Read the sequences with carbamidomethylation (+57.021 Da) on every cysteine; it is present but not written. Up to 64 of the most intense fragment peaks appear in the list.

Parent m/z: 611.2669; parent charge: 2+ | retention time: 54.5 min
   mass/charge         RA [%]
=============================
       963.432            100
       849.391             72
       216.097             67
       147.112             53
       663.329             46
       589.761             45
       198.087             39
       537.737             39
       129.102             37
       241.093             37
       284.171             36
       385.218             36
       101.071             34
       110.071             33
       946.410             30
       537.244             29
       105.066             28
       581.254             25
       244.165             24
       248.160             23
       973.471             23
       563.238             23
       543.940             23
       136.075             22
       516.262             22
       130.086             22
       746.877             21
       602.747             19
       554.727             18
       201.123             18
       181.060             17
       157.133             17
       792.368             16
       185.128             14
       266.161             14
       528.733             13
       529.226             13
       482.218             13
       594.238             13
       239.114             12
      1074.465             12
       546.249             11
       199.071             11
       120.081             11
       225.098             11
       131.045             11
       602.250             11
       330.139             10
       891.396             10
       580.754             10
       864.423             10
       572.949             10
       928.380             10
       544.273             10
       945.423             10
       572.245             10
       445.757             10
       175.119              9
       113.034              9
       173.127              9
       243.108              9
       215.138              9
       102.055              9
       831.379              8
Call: (+43.01)-SQNGEFMTHK
Posterior probability: 99%
Chemical formula: C50H76N16O18S
Matched peaks:
- 147.112: y1
- 284.171: y2
- 385.218: y3
- 516.262: y4
- 663.329: y5
- 792.368: y6
- 849.391: y7
- 963.432: y8
- 482.218: y8(2+)
- 546.249: y9(2+)
- 131.045: b1
- 129.102: y1-18
- 130.086: y1-17
- 266.161: y2-18
- 831.379: y7-18
- 945.423: y8-18
- 946.410: y8-17
- 1074.465: y9-17
- 537.244: y9-18(2+)
- 537.737: y9-17(2+)
- 241.093: b2-18
- 239.114: internal-TH
- 243.108: internal-QN
- 101.071: Q immonium
- 102.055: E immonium
- 110.071: H immonium
- 120.081: F immonium

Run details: The sample analysed here came from Homo sapiens. The sample: material: cell line; strain: 59M. The protein sample was treated with trypsin for digestion. Ion dissociation was performed by HCD.